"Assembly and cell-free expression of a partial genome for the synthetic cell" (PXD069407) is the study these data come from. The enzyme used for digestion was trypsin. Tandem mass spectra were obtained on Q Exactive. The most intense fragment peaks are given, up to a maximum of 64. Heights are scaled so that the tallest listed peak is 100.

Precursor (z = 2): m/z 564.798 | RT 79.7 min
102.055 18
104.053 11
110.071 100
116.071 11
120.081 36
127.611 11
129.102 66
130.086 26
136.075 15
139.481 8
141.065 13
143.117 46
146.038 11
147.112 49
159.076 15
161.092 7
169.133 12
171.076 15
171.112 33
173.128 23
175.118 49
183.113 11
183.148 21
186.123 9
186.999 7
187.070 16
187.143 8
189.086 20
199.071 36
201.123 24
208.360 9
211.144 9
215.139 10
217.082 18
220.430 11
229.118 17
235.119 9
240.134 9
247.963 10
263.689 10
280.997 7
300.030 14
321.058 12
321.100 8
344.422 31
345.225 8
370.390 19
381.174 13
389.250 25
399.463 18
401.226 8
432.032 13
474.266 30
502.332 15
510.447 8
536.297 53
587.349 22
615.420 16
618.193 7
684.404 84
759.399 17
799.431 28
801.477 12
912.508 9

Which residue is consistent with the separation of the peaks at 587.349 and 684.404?
Gap 97.055: proline (P), residue mass 97.053.

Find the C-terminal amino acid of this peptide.
Residue: arginine (R).

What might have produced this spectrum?
ESIDPIEAVR
P(correct): 99%

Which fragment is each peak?
102.055 -> a1, 175.118 -> y1, 189.086 -> a2, 199.071 -> b2-H2O, 217.082 -> b2, 345.225 -> y3, 474.266 -> y4, 587.349 -> y5, 684.404 -> y6, 799.431 -> y7, 912.508 -> y8